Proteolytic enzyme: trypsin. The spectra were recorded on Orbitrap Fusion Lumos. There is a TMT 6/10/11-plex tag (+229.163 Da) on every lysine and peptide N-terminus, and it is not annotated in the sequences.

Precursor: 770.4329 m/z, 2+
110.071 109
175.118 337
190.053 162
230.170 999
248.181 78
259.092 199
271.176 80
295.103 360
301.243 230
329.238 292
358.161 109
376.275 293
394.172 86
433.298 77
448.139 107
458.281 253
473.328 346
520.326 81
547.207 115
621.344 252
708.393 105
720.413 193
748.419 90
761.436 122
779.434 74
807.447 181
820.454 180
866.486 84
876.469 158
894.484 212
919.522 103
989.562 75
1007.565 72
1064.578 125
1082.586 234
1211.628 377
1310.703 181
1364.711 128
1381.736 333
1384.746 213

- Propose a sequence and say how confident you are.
  VEYVSSLGSTLR
Estimated probability: 0.99

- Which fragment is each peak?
  175.118: y1
820.454: y8
919.522: y9
1082.586: y10
1211.628: y11
329.238: b1
458.281: b2
621.344: b3
720.413: b4
807.447: b5
894.484: b6
1007.565: b7
1064.578: b8
271.176: y2-NH3
876.469: b6-H2O
301.243: a1
866.486: a6
230.170: cleaved tag

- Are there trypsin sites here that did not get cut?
  No missed cleavages.

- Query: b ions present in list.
  b1, b2, b3, b4, b5, b6, b7 and b8.